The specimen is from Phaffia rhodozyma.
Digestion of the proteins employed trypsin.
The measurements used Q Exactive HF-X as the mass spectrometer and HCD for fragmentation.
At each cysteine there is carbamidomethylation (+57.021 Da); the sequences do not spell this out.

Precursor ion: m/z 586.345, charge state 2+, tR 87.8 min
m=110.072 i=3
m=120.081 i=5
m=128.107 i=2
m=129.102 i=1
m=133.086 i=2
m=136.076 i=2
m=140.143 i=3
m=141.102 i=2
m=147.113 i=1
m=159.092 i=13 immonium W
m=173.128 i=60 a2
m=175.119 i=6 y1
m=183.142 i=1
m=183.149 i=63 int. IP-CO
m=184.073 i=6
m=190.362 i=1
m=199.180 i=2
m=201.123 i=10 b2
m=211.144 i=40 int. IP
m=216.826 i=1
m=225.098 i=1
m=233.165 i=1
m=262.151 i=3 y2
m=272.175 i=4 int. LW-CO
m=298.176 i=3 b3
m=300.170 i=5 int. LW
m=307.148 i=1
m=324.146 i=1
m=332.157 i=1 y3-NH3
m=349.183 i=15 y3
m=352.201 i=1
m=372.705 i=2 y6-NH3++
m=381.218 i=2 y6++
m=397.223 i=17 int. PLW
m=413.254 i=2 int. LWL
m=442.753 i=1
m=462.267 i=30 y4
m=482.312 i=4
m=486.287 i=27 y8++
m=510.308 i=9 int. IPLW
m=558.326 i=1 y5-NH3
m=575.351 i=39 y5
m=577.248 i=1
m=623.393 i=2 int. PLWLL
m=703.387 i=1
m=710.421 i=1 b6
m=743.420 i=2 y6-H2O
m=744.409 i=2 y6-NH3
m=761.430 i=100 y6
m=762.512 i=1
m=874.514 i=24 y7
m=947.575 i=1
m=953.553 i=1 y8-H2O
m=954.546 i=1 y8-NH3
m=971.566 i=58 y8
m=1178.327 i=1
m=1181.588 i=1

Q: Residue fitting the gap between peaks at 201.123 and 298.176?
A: Observed 97.053, residue mass 97.053, matched to proline (P).

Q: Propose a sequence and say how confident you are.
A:
- SIPLWLLSSR [near certain, 99%]

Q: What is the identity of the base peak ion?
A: The peak at m/z 761.430 is y6: the last 6 residues (WLLSSR), charge 1+.

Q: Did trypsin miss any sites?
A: None.

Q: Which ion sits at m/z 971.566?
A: mz=971.566; ion=y8; description=the last 8 residues (PLWLLSSR), charge 1+

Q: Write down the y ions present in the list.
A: y1, y2, y3, y4, y5, y6, y7 and y8.